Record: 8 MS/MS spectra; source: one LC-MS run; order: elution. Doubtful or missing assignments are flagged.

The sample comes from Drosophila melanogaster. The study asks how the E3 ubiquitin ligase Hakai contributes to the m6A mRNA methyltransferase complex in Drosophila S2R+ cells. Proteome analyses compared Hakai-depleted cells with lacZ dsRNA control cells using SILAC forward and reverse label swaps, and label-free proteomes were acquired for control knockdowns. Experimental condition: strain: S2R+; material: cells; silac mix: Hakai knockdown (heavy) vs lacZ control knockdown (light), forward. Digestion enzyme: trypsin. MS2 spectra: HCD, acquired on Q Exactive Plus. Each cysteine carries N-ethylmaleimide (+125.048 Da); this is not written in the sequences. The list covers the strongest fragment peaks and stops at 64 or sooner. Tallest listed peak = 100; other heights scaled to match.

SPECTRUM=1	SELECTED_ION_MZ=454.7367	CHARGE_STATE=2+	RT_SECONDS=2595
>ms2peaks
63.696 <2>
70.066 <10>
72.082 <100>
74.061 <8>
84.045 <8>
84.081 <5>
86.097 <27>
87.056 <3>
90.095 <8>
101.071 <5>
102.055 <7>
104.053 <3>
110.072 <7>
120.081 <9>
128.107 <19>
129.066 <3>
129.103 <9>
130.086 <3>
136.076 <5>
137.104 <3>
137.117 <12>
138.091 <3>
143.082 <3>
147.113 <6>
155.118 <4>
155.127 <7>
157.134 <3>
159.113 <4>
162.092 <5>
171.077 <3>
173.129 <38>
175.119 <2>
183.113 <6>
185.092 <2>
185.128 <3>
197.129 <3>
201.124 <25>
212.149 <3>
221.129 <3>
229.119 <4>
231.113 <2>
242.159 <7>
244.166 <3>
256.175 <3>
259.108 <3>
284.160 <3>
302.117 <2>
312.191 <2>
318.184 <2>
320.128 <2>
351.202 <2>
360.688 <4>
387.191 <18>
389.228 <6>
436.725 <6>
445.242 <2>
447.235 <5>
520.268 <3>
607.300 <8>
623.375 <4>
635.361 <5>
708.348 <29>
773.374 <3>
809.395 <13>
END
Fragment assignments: no assignments
Call: no reliable match
Observed mass: 907.459 Da

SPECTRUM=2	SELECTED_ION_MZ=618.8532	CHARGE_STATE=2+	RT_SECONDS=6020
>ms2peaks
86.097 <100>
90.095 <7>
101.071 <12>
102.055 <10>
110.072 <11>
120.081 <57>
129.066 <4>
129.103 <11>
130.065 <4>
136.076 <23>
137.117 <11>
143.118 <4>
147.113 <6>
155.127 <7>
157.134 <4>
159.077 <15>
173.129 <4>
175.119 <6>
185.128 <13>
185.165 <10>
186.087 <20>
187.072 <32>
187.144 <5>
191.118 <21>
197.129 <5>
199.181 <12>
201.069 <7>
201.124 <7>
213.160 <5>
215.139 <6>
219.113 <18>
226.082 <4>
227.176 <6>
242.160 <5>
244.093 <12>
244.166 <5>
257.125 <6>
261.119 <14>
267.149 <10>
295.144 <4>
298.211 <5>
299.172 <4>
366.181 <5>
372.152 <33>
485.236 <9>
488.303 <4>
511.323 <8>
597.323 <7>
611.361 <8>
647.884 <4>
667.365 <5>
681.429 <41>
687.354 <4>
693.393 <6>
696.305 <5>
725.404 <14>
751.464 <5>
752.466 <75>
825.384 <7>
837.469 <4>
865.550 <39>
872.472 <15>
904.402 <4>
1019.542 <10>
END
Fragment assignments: no assignments
Call: no confident match
Observed mass: 1235.692 Da

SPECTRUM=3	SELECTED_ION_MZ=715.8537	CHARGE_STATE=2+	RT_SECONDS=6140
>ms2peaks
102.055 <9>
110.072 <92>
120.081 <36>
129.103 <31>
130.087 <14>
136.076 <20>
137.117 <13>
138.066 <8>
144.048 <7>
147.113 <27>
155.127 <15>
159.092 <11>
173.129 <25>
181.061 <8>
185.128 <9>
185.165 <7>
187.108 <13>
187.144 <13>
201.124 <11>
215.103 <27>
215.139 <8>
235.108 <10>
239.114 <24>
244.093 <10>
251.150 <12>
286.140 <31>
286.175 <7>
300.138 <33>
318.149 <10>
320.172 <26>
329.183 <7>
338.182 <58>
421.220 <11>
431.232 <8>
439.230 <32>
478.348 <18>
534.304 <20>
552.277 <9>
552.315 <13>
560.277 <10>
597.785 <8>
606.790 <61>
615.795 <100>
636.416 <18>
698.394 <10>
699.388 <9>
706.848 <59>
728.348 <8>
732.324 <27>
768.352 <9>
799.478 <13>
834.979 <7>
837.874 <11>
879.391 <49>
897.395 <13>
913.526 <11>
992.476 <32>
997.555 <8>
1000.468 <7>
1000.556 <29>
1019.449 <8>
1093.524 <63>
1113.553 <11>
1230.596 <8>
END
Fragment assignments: no assignments
Call: no confident match
Observed mass: 1429.693 Da

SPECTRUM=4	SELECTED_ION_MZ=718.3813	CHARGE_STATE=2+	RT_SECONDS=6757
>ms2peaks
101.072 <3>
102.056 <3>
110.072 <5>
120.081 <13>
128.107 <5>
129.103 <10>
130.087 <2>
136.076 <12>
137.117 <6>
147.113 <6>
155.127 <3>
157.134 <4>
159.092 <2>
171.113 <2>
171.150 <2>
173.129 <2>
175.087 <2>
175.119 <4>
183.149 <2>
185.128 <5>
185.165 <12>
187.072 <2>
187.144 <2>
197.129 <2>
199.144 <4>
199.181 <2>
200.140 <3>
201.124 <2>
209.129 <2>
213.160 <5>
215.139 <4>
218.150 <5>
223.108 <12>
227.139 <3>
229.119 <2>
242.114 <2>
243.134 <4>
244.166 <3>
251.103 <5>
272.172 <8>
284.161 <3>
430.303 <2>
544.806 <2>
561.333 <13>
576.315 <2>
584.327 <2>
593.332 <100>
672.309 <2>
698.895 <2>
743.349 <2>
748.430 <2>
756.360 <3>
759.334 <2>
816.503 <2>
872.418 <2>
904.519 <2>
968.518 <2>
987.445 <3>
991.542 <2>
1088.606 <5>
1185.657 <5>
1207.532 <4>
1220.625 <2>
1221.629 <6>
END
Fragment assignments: 147.113 -> y1 | 218.150 -> y2 | 430.303 -> y4 | 904.519 -> y8 | 991.542 -> y9 | 1088.606 -> y10 | 544.806 -> y10²⁺ | 1185.657 -> y11 | 593.332 -> y11²⁺ | 251.103 -> b2 | 129.103 -> y1-H2O | 130.087 -> y1-NH3 | 200.140 -> y2-H2O | 201.124 -> y2-NH3 | 561.333 -> y11-CH4SO²⁺ | 584.327 -> y11-H2O²⁺ | 223.108 -> a2 | 171.113 -> internal VA | 185.165 -> internal LV-CO | 213.160 -> internal LV | 229.119 -> internal DL | 136.076 -> Y immonium
Call: SYPPSM[+15.9949]LVDLVAK, high
Monoisotopic mass: 1434.7429 Da
Intensity explained: 60%
Cleavages seen: 7 of 12
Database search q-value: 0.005
Taxon: Drosophila melanogaster
Observed mass: 1434.748 Da
Residues whose order the peaks leave open: S1-Y2, M6-D9, L10-V11

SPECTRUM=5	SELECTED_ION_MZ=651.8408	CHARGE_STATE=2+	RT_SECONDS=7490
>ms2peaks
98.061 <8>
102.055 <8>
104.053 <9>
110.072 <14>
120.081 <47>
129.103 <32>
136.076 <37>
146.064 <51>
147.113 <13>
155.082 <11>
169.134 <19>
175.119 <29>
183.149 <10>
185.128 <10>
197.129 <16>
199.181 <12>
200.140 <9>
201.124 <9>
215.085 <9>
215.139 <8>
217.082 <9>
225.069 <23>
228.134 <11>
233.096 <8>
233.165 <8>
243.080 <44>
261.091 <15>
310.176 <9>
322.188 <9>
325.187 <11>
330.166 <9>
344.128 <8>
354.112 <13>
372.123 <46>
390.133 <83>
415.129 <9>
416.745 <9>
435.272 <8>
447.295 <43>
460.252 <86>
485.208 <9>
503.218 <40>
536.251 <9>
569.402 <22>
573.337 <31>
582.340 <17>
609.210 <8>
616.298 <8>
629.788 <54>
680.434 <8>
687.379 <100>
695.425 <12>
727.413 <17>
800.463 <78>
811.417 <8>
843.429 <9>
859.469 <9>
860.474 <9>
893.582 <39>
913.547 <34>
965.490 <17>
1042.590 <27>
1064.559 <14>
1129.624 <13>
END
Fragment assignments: no assignments
Call: unknown
Observed mass: 1301.667 Da

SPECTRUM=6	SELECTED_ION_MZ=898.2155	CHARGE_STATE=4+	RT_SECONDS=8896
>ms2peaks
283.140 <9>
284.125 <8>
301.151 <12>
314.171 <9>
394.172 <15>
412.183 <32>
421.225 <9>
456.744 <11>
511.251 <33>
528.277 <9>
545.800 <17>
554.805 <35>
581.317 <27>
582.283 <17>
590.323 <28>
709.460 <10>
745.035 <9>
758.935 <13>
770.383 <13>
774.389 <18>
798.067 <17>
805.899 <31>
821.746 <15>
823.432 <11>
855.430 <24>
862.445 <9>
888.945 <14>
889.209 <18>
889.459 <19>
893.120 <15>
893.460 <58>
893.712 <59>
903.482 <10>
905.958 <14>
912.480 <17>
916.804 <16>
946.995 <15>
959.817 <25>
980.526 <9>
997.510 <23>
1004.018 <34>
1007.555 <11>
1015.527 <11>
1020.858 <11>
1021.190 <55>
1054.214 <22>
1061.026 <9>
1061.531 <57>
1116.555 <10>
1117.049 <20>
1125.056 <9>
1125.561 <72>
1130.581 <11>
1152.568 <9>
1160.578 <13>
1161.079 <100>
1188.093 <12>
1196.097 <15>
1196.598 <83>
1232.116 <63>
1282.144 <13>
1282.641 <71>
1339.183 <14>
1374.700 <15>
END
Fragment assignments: no assignments
Call: unknown
Observed mass: 3588.833 Da

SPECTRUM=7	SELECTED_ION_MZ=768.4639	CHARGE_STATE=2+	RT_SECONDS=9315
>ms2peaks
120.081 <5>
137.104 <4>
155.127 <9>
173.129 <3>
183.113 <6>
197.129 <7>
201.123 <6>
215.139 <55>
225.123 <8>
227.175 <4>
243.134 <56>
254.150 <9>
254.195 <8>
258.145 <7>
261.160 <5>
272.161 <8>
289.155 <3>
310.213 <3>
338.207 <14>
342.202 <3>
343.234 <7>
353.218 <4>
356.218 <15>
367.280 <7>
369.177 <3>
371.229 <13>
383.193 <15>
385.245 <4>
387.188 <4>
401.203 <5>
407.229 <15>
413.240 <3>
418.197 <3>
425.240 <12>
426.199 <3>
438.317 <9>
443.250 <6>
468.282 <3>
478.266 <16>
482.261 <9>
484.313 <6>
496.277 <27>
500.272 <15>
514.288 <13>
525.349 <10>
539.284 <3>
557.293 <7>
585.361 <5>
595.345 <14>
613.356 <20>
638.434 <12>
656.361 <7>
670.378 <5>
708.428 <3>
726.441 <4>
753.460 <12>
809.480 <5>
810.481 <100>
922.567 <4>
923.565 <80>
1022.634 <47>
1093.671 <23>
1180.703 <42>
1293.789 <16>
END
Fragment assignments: 525.349 -> y4 | 638.434 -> y5 | 753.460 -> y6 | 1180.703 -> y11 | 227.175 -> b2 | 356.218 -> b3 | 413.240 -> b4 | 557.293 -> b6 | 670.378 -> b7 | 338.207 -> b3-H2O | 539.284 -> b6-H2O | 385.245 -> a4
Call: LLEGGSLLDIIKHK, high
Monoisotopic mass: 1534.9083 Da
Intensity explained: 15%
Cleavages seen: 8 of 13
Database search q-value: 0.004
Taxon: Drosophila melanogaster
Observed mass: 1534.913 Da
Residues whose order the peaks leave open: G5-S6, I11-K14

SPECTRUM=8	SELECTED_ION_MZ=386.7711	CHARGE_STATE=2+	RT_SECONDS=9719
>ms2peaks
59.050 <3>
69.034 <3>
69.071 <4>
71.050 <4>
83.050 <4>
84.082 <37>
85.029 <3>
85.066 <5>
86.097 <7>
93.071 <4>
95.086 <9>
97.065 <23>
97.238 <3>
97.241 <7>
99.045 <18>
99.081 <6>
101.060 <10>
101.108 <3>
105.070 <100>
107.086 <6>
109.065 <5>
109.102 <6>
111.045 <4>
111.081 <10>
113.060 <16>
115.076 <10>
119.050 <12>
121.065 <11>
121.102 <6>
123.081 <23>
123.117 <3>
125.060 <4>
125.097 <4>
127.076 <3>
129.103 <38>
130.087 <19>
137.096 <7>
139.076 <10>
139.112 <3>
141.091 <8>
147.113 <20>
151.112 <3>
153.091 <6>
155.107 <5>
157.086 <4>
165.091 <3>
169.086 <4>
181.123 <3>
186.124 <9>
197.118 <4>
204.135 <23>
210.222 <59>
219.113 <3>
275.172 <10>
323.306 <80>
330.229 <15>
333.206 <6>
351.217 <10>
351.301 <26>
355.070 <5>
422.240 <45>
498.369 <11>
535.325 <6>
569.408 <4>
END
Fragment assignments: no assignments
Call: not identified
Observed mass: 771.528 Da